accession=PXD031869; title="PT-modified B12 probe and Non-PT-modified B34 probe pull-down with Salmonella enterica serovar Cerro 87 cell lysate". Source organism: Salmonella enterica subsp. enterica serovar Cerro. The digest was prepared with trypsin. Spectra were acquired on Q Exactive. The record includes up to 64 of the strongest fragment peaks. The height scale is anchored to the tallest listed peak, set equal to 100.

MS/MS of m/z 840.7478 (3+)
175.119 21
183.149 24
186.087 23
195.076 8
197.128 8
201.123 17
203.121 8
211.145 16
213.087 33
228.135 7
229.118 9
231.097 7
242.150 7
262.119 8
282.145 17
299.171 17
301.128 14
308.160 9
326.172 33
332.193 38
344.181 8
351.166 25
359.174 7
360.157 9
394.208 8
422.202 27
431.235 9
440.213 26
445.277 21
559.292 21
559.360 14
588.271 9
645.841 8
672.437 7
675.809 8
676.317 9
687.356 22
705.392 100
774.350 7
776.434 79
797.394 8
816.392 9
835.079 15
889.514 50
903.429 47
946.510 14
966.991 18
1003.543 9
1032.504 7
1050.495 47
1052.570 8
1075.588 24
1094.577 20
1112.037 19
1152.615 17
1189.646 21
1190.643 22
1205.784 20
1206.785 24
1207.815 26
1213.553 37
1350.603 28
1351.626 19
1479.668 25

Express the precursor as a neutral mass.
Result 2519.222 Da; calc: (m/z − 1.00728) × 3.

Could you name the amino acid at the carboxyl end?
The residue is arginine (R).

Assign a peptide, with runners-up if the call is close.
QGLSAMVQLLEHYFSEQGAGQAR 99%

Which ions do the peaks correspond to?
175.119 = y1, 431.235 = y4, 559.292 = y6, 344.181 = y7^2+, 816.392 = y8, 903.429 = y9, 1050.495 = y10, 1213.553 = y11, 1350.603 = y12, 675.809 = y12^2+, 1479.668 = y13, 966.991 = y17^2+, 1032.504 = y18^2+, 186.087 = b2, 299.171 = b3, 588.271 = b6, 687.356 = b7, 282.145 = b3-NH3, 440.213 = b5-NH3, 797.394 = b8-H2O, 1152.615 = b11-H2O, 645.841 = b12-NH3^2+, 835.079 = prec-NH3^3+, 359.174 = internal MVQ, 676.317 = y12^2+ iso1
Likely co-fragmented peptide: ETLFNWLAPYVAGAK [z=2] - 231.097 = b2, 445.277 = y5, 705.392 = y7, 776.434 = y8, 889.514 = y9, 1075.588 = y10